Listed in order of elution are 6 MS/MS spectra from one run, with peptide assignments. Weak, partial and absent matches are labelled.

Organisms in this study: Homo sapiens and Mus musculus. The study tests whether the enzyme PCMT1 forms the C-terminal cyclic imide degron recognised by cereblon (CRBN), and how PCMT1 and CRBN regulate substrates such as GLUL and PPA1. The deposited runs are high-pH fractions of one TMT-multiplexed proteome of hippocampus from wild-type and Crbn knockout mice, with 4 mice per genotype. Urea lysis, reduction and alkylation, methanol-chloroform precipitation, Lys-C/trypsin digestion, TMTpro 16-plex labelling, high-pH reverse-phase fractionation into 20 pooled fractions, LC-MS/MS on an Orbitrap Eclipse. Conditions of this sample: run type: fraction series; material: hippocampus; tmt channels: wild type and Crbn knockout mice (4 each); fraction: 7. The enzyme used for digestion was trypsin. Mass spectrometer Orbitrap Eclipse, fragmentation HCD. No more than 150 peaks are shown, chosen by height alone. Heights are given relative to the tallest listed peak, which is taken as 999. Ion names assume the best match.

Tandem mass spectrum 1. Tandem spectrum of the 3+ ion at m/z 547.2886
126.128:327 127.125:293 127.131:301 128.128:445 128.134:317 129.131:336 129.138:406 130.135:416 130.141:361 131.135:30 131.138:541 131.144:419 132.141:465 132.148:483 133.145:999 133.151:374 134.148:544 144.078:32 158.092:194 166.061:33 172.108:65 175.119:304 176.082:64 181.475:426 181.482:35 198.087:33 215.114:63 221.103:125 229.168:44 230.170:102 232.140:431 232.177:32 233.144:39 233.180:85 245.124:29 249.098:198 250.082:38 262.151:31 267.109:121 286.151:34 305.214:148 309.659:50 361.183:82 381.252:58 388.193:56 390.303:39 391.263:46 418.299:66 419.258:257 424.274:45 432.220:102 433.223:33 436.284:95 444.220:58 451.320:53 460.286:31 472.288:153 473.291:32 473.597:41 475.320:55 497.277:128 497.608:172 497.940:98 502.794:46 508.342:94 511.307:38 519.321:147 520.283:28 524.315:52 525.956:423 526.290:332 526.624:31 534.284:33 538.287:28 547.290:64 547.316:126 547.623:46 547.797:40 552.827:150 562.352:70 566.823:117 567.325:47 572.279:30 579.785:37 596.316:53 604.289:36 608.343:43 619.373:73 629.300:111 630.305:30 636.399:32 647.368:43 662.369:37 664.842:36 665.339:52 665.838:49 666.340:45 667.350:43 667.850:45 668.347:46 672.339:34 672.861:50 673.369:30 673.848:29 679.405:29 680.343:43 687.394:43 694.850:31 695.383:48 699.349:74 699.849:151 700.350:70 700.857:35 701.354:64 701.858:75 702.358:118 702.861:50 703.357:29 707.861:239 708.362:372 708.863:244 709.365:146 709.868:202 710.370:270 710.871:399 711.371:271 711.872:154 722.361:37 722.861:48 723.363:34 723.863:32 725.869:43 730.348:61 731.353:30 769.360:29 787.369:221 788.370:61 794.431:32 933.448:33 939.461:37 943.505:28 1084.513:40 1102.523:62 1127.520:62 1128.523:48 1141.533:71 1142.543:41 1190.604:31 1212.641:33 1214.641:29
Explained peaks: 175.119 (y1 +R); 232.140 (y2 +G); 361.183 (y3 +E); 418.299 (b1 +(tmtpro)-L); 475.320 (b2 +G); 562.352 (b3 +S); 619.373 (b4 +G); 502.794 (b8(2+)); 566.823 (b9(2+) +Q); 158.092 (y1-NH3); 215.114 (y2-NH3); 444.220 (y4-CH4SO); 572.279 (y5-CH4SO); 629.300 (y6-CH4SO); 730.348 (y7-CH4SO); 787.369 (y8-CH4SO); 390.303 (a1); 525.956 (precursor-CH4SO(3+)); 547.290 (precursor(3+)); 305.214 (whole tag); 126.128 (reporter ion); 127.125 (reporter ion); 127.131 (reporter ion); 128.128 (reporter ion); 128.134 (reporter ion); 129.131 (reporter ion); 129.138 (reporter ion); 130.135 (reporter ion); 130.141 (reporter ion); 131.135 (reporter ion); 131.138 (reporter ion); 131.144 (reporter ion); 132.141 (reporter ion); 132.148 (reporter ion); 133.145 (reporter ion); 133.151 (reporter ion); 134.148 (reporter ion); 233.144 (y2+i); 526.290 (precursor-CH4SO(3+)+i); 526.624 (precursor-CH4SO(3+)+2i); 547.623 (precursor(3+)+i); 567.325 (b9(2+)+i); 630.305 (y6-CH4SO+i); 731.353 (y7-CH4SO+i); 788.370 (y8-CH4SO+i)
ID: (tmtpro)-LGSGR(me)GTGQM(ox)EGR (confidence 85%)
Formula: C59[13C]7H115N21[15N]2O23S
Mass error: +0.4 ppm
Precursor neutral mass: 1638.844 Da

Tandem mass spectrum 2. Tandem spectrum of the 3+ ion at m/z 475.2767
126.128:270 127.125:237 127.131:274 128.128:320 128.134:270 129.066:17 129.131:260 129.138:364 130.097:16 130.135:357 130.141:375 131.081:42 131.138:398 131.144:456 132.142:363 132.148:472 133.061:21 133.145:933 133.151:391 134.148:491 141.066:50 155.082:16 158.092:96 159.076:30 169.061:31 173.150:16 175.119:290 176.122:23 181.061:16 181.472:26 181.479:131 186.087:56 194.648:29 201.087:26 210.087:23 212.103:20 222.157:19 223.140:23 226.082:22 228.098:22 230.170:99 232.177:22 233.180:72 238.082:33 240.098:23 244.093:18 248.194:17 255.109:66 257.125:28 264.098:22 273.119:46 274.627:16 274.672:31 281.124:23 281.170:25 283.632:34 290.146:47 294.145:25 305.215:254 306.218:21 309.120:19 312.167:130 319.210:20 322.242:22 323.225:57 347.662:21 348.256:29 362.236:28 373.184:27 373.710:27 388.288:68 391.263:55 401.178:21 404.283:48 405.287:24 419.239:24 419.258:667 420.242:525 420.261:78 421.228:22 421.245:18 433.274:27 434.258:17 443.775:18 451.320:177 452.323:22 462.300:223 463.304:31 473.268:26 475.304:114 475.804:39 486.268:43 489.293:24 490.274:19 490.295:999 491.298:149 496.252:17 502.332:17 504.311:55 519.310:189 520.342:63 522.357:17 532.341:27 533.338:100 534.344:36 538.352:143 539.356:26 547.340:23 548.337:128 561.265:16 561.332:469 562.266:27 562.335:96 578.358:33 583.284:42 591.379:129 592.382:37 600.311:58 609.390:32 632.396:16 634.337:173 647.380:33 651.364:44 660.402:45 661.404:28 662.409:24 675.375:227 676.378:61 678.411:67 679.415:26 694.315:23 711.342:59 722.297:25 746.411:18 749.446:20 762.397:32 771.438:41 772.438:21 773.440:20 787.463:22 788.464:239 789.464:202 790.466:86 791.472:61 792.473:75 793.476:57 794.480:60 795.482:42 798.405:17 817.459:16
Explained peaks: none
ID: no peptide assigned
Precursor neutral mass: 1422.808 Da

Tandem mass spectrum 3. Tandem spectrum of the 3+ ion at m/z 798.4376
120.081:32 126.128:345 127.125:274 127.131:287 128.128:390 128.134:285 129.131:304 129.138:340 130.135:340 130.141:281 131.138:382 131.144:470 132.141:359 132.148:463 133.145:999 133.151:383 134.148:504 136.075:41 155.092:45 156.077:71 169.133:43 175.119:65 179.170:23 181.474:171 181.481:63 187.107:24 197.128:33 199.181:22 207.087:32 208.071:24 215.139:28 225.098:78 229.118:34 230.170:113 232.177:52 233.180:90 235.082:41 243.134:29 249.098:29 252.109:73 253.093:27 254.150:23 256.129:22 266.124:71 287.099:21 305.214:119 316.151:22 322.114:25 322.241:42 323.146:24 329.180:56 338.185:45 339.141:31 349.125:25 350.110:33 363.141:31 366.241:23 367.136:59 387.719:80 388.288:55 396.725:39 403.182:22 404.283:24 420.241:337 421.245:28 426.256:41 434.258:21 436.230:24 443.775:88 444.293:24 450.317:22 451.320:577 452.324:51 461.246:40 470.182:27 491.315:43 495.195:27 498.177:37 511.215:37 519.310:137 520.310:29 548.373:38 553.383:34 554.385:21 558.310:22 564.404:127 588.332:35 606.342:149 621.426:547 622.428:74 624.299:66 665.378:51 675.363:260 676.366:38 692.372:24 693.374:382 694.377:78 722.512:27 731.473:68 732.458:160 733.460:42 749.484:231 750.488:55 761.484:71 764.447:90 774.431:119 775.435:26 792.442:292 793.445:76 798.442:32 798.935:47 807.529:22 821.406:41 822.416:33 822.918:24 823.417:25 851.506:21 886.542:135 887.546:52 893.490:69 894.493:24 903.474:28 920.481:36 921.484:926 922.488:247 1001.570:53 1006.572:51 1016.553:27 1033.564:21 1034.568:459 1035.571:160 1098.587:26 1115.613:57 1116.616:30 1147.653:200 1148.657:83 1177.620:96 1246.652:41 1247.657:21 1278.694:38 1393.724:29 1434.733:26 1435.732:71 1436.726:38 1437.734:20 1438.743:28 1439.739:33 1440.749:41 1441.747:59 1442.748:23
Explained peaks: 451.320 (y1 +K(tmtpro)); 564.404 (y2 +I); 621.426 (y3 +G); 749.484 (y4 +Q); 886.542 (y5 +H); 443.775 (y5(2+)); 1001.570 (y6 +N(deam)); 1115.613 (y7 +N); 558.310 (y7(2+)); 1246.652 (y8 +M); 420.241 (b1 +(tmtpro)-D); 519.310 (b2 +V); 606.342 (b3 +S); 693.374 (b4 +S); 792.442 (b5 +V); 921.484 (b6 +E); 1034.568 (b7 +L); 1147.653 (b8 +L); 1278.694 (b9 +M); 731.473 (y4-H2O); 732.458 (y4-NH3); 1098.587 (y7-NH3); 588.332 (b3-H2O); 675.363 (b4-H2O); 774.431 (b5-H2O); 903.474 (b6-H2O); 1016.553 (b7-H2O); 491.315 (a2); 665.378 (a4); 764.447 (a5); 893.490 (a6); 1006.572 (a7); 798.442 (precursor(3+)); 187.107 (internal-VS); 215.139 (internal-EL-CO); 225.098 (internal-N(deam)H-CO); 229.118 (internal-VE); 243.134 (internal-EL); 253.093 (internal-N(deam)H); 266.124 (internal-HQ); 316.151 (internal-SVE); 323.146 (internal-HQG); 367.136 (internal-NN(deam)H); 403.182 (internal-SSVE); 436.230 (internal-HQGI); 495.195 (internal-NN(deam)HQ); 498.177 (internal-MNN(deam)H); 305.214 (whole tag); 126.128 (reporter ion); 127.125 (reporter ion); 127.131 (reporter ion); 128.128 (reporter ion); 128.134 (reporter ion); 129.131 (reporter ion); 129.138 (reporter ion); 130.135 (reporter ion); 130.141 (reporter ion); 131.138 (reporter ion); 131.144 (reporter ion); 132.141 (reporter ion); 132.148 (reporter ion); 133.145 (reporter ion); 133.151 (reporter ion); 134.148 (reporter ion); 421.245 (b1+i); 452.324 (y1+i); 520.310 (b2+i); 622.428 (y3+i); 676.366 (b4-H2O+i); 694.377 (b4+i); 733.460 (y4-NH3+i); 750.488 (y4+i); 775.435 (b5-H2O+i); 793.445 (b5+i); 887.546 (y5+i); 894.493 (a6+i); 922.488 (b6+i); 1035.571 (b7+i); 1116.616 (y7+i); 1148.657 (b8+i); 1247.657 (y8+i)
ID: (tmtpro)-DVSSVELLMNN(deam)HQGIK(tmtpro) (confidence 90%); else (tmtpro)-DVSSVELLMN(deam)NHQGIK(tmtpro) (confidence 5%)
Localization is not certain.
Formula: C91[13C]14H175N23[15N]4O33S
Mass error: -0.3 ppm
Precursor neutral mass: 2392.291 Da

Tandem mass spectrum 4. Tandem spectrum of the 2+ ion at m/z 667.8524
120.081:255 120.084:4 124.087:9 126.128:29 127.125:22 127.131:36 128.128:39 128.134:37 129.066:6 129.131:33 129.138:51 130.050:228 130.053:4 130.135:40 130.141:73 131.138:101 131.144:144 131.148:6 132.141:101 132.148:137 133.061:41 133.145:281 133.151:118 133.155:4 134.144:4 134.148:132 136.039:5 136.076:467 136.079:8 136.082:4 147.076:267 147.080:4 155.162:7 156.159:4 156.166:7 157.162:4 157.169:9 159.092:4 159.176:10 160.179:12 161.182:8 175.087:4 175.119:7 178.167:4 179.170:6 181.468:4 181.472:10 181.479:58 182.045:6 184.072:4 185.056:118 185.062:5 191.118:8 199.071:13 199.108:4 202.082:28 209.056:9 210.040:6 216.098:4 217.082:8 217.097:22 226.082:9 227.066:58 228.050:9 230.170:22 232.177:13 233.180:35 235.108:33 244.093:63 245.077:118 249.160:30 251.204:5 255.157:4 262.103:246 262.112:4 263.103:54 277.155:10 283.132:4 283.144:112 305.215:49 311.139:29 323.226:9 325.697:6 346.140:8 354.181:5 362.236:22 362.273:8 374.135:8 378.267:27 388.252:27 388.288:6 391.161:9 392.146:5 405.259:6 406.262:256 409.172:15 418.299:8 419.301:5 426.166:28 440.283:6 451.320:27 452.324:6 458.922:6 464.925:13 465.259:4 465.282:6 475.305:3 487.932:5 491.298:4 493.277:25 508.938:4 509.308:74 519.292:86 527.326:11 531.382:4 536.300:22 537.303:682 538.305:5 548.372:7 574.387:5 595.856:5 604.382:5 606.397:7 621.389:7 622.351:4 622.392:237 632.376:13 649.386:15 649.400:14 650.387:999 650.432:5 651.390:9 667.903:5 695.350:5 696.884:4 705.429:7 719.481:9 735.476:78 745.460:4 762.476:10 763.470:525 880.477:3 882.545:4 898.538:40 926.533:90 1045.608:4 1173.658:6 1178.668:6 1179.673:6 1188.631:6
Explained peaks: 147.076 (y1 +Q); 262.103 (y2 +D); 409.172 (y3 +F); 406.262 (b1 +(tmtpro)-T); 537.303 (b2 +M); 650.387 (b3 +I); 763.470 (b4 +I); 926.533 (b5 +Y); 1188.631 (b7 +FD); 129.066 (y1-H2O); 244.093 (y2-H2O); 245.077 (y2-NH3); 391.161 (y3-H2O); 392.146 (y3-NH3); 519.292 (b2-H2O); 632.376 (b3-H2O); 745.460 (b4-H2O); 378.267 (a1); 509.308 (a2); 622.392 (a3); 735.476 (a4); 898.538 (a5); 235.108 (internal-FD-CO); 249.160 (internal-IY-CO); 263.103 (internal-FD); 277.155 (internal-IY); 283.144 (internal-YF-CO); 311.139 (internal-YF); 426.166 (internal-YFD); 120.081 (immonium F); 136.076 (immonium Y); 305.215 (whole tag); 126.128 (reporter ion); 127.125 (reporter ion); 127.131 (reporter ion); 128.128 (reporter ion); 128.134 (reporter ion); 129.131 (reporter ion); 129.138 (reporter ion); 130.135 (reporter ion); 130.141 (reporter ion); 131.138 (reporter ion); 131.144 (reporter ion); 131.148 (reporter ion); 132.141 (reporter ion); 132.148 (reporter ion); 133.145 (reporter ion); 133.151 (reporter ion); 133.155 (reporter ion); 134.144 (reporter ion); 134.148 (reporter ion); 538.305 (b2+i); 651.390 (b3+i)
ID: (tmtpro)-TMIIYFDQ (confidence 99%)
Formula: C56[13C]7H96N10[15N]2O17S
Mass error: -0.8 ppm
Precursor neutral mass: 1333.690 Da

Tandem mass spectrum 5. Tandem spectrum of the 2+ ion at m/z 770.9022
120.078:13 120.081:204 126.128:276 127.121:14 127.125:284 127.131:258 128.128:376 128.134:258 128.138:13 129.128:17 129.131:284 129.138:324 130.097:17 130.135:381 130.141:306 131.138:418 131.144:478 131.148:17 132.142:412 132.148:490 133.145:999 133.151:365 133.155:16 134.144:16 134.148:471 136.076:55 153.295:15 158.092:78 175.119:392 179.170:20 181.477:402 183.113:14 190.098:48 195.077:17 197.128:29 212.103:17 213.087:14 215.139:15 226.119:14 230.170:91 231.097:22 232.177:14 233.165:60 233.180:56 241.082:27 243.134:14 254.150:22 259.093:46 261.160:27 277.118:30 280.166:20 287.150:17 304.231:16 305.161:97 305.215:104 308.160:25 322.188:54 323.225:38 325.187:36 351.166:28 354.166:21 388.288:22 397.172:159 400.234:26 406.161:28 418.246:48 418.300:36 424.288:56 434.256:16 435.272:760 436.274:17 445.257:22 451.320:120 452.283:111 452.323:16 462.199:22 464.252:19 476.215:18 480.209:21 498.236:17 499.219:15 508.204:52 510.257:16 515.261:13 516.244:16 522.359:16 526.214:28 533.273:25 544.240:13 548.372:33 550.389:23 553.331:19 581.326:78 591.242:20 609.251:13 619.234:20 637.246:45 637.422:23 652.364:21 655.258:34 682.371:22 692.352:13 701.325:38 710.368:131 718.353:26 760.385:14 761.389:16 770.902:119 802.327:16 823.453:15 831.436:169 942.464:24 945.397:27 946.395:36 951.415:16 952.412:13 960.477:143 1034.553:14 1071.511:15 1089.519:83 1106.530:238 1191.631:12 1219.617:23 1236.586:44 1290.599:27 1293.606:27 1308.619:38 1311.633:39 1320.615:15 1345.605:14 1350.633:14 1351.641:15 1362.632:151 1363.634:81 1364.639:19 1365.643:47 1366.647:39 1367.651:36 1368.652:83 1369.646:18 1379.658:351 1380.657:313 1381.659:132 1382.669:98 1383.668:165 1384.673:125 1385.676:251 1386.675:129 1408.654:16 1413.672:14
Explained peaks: 175.119 (y1 +R); 322.188 (y2 +F); 435.272 (y3 +L); 718.353 (y6 +N(-nh3)AD); 831.436 (y7 +L); 960.477 (y8 +E); 1089.519 (y9 +E); 452.283 (b1 +(tmtpro)-F); 581.326 (b2 +E); 710.368 (b3 +E); 823.453 (b4 +L); 1106.530 (b7 +N(-nh3)AD); 1219.617 (b8 +L); 158.092 (y1-NH3); 305.161 (y2-NH3); 418.246 (y3-NH3); 533.273 (y4-NH3); 701.325 (y6-NH3); 351.166 (y6-NH3(2+)); 942.464 (y8-H2O); 1071.511 (y9-H2O); 692.352 (b3-H2O); 424.288 (a1); 553.331 (a2); 682.371 (a3); 770.902 (precursor(2+)); 215.139 (internal-EL-CO); 231.097 (internal-EE-CO); 233.165 (internal-LF-CO); 241.082 (internal-EE-H2O); 243.134 (internal-EL); 259.093 (internal-EE); 261.160 (internal-LF); 397.172 (internal-LN(-nh3)AD); 120.081 (immonium F); 305.215 (whole tag); 126.128 (reporter ion); 127.121 (reporter ion); 127.125 (reporter ion); 127.131 (reporter ion); 128.128 (reporter ion); 128.134 (reporter ion); 128.138 (reporter ion); 129.128 (reporter ion); 129.131 (reporter ion); 129.138 (reporter ion); 130.135 (reporter ion); 130.141 (reporter ion); 131.138 (reporter ion); 131.144 (reporter ion); 131.148 (reporter ion); 132.142 (reporter ion); 132.148 (reporter ion); 133.145 (reporter ion); 133.151 (reporter ion); 133.155 (reporter ion); 134.144 (reporter ion); 134.148 (reporter ion); 436.274 (y3+i)
ID: (tmtpro)-FEELN(-nh3)ADLFR (confidence 60%)
Precursor neutral mass: 1539.790 Da

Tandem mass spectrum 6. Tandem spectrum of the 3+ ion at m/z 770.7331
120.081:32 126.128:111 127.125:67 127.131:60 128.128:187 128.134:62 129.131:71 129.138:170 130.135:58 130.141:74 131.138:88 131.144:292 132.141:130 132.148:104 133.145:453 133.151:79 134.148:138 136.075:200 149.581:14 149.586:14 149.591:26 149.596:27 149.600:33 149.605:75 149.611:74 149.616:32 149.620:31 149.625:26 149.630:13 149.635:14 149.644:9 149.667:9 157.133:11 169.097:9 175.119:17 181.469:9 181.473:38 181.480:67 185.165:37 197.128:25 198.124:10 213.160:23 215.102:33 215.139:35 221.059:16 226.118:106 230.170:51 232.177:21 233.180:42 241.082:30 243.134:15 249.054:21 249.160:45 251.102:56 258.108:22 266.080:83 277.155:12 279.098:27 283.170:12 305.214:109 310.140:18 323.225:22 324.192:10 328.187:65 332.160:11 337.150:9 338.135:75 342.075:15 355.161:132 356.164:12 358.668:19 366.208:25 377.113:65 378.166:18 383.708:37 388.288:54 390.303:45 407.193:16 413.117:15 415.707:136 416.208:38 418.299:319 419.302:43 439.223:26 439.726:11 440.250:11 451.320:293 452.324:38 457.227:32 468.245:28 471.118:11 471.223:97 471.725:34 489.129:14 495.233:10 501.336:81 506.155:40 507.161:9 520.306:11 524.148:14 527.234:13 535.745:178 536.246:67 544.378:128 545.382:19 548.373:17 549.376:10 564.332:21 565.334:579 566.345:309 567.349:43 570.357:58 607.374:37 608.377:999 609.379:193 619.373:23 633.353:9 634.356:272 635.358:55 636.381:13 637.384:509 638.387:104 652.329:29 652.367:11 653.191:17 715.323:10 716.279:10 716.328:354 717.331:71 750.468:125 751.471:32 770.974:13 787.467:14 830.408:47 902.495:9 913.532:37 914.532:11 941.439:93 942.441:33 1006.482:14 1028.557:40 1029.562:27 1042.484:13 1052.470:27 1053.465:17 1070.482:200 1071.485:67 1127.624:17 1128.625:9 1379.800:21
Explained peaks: 451.320 (y1 +K(tmtpro)); 566.345 (y2 +D); 637.384 (y3 +A); 750.468 (y4 +I); 913.532 (y5 +Y); 1028.557 (y6 +D); 1127.624 (y7 +V); 418.299 (b1 +(tmtpro)-L); 565.334 (b2 +M(ox)); 716.328 (b3 +C(triox)); 941.439 (b5 +PQ); 1070.482 (b6 +E); 619.373 (y3-H2O); 501.336 (b2-CH4SO); 652.329 (b3-CH4SO); 1006.482 (b6-CH4SO); 1052.470 (b6-H2O); 390.303 (a1); 1042.484 (a6); 185.165 (internal-IV-CO); 198.124 (internal-PQ-CO); 213.160 (internal-IV); 215.102 (internal-VD); 215.139 (internal-EI-CO); 221.059 (internal-C(triox)P-CO); 226.118 (internal-PQ); 243.134 (internal-EI); 249.054 (internal-C(triox)P); 249.160 (internal-YI-CO); 251.102 (internal-DY-CO); 258.108 (internal-QE); 277.155 (internal-YI); 279.098 (internal-DY); 328.187 (internal-IVD); 337.150 (internal-PQE-H2O); 355.161 (internal-PQE); 377.113 (internal-C(triox)PQ); 378.166 (internal-VDY); 457.227 (internal-EIVD); 468.245 (internal-PQEI); 506.155 (internal-C(triox)PQE); 524.148 (internal-M(ox)C(triox)PQ); 136.075 (immonium Y); 305.214 (whole tag); 126.128 (reporter ion); 127.125 (reporter ion); 127.131 (reporter ion); 128.128 (reporter ion); 128.134 (reporter ion); 129.131 (reporter ion); 129.138 (reporter ion); 130.135 (reporter ion); 130.141 (reporter ion); 131.138 (reporter ion); 131.144 (reporter ion); 132.141 (reporter ion); 132.148 (reporter ion); 133.145 (reporter ion); 133.151 (reporter ion); 134.148 (reporter ion); 356.164 (internal-PQE+i); 419.302 (b1+i); 452.324 (y1+i); 507.161 (internal-C(triox)PQE+i); 567.349 (y2+i); 638.387 (y3+i); 717.331 (b3+i); 751.471 (y4+i); 914.532 (y5+i); 942.441 (b5+i); 1029.562 (y6+i); 1053.465 (b6-H2O+i); 1071.485 (b6+i); 1128.625 (y7+i)
ID: (tmtpro)-LM(ox)C(triox)PQEIVDYIADK(tmtpro) (confidence 90%)
Formula: C88[13C]14H166N18[15N]4O33S2
Mass error: -0.2 ppm
Precursor neutral mass: 2309.177 Da